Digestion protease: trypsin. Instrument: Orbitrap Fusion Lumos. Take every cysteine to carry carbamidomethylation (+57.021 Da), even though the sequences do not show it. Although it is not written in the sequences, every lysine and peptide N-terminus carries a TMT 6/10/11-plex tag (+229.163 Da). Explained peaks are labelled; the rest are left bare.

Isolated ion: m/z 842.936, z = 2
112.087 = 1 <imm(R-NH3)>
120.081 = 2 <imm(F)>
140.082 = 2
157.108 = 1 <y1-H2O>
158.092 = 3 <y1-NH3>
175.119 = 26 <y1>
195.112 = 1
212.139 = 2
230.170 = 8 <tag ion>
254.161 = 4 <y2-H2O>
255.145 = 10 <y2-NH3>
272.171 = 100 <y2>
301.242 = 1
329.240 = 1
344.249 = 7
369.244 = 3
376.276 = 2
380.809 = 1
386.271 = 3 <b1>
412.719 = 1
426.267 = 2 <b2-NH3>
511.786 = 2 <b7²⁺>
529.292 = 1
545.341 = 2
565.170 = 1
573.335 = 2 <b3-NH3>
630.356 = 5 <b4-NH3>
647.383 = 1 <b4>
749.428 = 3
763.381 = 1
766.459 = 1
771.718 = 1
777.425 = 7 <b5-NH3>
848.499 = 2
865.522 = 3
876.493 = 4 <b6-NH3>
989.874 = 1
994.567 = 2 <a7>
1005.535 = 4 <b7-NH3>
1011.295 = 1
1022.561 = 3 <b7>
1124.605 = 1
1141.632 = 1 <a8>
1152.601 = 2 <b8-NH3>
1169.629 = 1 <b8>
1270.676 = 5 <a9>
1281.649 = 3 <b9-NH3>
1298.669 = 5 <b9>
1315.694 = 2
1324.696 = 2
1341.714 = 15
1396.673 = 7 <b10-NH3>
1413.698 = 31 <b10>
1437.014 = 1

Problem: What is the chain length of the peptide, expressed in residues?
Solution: 12 residues long.

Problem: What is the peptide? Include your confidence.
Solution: RGFGFVEFEDPR (99%)